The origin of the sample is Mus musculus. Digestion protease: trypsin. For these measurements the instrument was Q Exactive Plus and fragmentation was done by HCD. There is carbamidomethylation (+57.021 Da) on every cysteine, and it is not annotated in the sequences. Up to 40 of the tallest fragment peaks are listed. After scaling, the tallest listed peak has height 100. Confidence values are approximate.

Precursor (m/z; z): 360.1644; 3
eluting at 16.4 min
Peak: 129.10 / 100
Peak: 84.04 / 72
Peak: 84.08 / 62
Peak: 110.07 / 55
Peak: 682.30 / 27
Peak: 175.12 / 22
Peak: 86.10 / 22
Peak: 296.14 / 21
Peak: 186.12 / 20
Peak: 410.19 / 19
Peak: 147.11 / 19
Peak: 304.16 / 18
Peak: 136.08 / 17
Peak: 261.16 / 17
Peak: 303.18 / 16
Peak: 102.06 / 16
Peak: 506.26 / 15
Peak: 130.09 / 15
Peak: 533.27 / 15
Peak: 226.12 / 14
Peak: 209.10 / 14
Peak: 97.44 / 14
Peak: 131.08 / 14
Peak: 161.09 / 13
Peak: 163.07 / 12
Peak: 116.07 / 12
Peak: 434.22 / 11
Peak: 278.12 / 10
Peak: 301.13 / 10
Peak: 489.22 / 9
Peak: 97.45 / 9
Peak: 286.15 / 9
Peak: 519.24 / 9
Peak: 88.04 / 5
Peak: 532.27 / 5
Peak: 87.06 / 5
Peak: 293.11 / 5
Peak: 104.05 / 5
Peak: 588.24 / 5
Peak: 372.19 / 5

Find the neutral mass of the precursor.
Mass (neutral) 1077.471 Da, computed as (m/z − 1.00728) × 3.

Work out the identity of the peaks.
147.11 y1 +K | 261.16 y2 +N | 131.08 y2++ | 519.24 y4 +EE | 682.30 y5 +Y | 410.19 y6++ +H | 489.22 y8++ +SA | 129.10 y1-H2O | 130.09 y1-NH3 | 372.19 y3-H2O | 161.09 a2 | 278.12 internal SAH-H2O | 296.14 internal SAH | 84.04 imm E-H2O | 84.08 imm K-NH3 | 87.06 imm N | 102.06 imm E | 110.07 imm H | 136.08 imm Y

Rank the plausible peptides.
TSAHYEENK
How sure: 0.99
Other contenders: nothing close

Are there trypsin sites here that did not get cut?
No missed sites.

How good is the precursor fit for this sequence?
Taking 360.1648 as the calculated m/z, the error equals -1.2 ppm.